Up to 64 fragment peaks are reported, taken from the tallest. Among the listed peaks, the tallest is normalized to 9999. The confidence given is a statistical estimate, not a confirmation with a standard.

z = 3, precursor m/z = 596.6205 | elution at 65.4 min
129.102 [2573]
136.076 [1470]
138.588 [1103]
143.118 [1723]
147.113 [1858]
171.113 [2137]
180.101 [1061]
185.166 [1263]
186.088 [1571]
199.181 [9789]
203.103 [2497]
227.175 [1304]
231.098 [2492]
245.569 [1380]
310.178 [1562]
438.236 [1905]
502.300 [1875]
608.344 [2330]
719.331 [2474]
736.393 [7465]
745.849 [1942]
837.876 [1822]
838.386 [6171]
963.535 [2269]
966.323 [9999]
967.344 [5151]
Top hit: IGQNGPHTSC[+57.0215]GAGIGAYK (fairly high)
Monoisotopic mass: 1786.8421 Da; Explained intensity: 34%; Protein: Limiting CO2-inducible protein B/C beta carbonyic anhydrase domain-containing protein (THAPSDRAFT_1093, B8BPY6); Protein positions: 206-223; Order not fixed by the main ion series: Q3-C10, G11-A12, G13-I14, G15-A16
Marked peaks: 147.113 = y1, 310.178 = y2, 438.236 = y4, 608.344 = y6, 736.393 = y8, 837.876 = y17^2, 171.113 = b2, 129.102 = y1-H2O, 143.118 = a2, 186.088 = int GAG, 136.076 = immonium Y

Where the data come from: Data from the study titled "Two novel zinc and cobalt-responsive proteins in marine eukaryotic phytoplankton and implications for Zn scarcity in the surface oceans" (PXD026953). enzyme=trypsin. Instrument = Q Exactive.